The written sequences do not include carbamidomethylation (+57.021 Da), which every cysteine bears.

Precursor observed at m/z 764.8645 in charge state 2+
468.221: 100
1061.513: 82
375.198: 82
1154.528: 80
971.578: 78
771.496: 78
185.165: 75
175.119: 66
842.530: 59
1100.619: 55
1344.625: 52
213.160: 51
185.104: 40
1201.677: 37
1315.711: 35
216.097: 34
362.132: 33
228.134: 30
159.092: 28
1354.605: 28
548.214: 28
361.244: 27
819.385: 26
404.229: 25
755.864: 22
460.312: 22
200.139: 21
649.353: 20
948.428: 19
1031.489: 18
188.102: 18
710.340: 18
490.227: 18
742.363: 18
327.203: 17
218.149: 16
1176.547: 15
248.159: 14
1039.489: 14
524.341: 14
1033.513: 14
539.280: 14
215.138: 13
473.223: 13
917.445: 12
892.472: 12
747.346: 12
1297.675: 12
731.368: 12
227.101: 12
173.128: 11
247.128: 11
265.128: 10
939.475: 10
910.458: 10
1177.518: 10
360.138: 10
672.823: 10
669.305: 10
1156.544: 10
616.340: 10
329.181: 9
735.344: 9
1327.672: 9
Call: (+27.99)-RPADIESLEDAER
Match confidence: 90%
Modifications: formylation on the N-terminus; Calculated mass: 1527.7165 Da; Error: -1.4 ppm; Matched intensity: 39%; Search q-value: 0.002; Protein: DUF2267 domain-containing protein (aq_888, O67038); Organism: Aquifex aeolicus; Measured neutral mass: 1527.714 Da; Order not shown by the fragments: P2-A3, S7-L8, A11-E12
Marked peaks: 175.119 y1, 185.104 b1, 265.128 b2-NH3, 375.198 y3, 468.221 b4, 490.227 y4, 669.305 b12-NH3^2, 672.823 y12^2, 710.340 b6, 755.864 prec-H2O^2, 819.385 y7, 910.458 b8, 948.428 y8, 1061.513 y9, 1154.528 b10, 1176.547 y10, 1344.625 y12, 1354.605 b12

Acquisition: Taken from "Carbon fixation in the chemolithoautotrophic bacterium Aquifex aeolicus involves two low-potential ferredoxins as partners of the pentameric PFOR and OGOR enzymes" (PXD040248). The sample analysed here came from Aquifex aeolicus. Recorded for this sample: strain: VF5; material: cells; medium: SME mineral medium with thiosulfate under H2/CO2; time: late exponential phase; extract: total protein extract (5% SDS), S-Trap digestion. The sample was digested using trypsin. Acquisition: HCD on Q Exactive.